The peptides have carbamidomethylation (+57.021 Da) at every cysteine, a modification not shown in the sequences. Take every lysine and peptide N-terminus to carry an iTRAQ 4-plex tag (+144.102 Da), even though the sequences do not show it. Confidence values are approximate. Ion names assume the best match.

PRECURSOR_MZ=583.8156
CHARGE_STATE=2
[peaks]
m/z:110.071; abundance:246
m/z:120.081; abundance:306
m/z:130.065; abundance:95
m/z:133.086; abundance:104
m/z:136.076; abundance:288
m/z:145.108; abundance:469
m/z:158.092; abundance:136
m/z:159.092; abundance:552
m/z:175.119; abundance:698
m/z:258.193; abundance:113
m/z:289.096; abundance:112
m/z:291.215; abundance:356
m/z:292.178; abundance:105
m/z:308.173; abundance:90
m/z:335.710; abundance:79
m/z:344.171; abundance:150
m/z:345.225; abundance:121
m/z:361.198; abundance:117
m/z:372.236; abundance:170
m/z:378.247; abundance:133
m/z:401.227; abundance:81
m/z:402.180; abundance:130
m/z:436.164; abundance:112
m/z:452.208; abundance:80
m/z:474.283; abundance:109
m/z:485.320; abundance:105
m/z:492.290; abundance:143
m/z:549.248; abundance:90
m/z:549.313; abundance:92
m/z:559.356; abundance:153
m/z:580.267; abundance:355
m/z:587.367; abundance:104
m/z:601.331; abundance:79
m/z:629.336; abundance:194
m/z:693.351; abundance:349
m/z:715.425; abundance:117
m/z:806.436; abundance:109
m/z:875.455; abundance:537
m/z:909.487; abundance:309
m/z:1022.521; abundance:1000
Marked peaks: y1 (175.119) | y2 (361.198) | y3 (474.283) | y4 (587.367) | y5 (715.425) | y6 (875.455) | b1 (292.178) | b2 (452.208) | b3 (580.267) | b4 (693.351) | b5 (806.436) | y1-NH3 (158.092) | y2-NH3 (344.171) | int CQ (289.096) | int CQL (402.180) | imm F (120.081) | imm W (159.092) | whole tag (145.108)
Match: FCQLLWR, probability 0.99
Mods: only the fixed ones
Chemical formula: C52[13C]3H83N14[15N]O11S
Monoisotopic mass: 1165.6188 Da
Precursor error: -1.9 ppm
Matched intensity: 52%
Bond coverage: 6 of 6
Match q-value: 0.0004
Observed mass: 1165.617 Da

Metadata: organism=Mus musculus. Experimental condition: material: sperm; itraq mix: Cmtm4 knockout and wild type. Protease for the digest: trypsin. For these measurements the instrument was Q Exactive.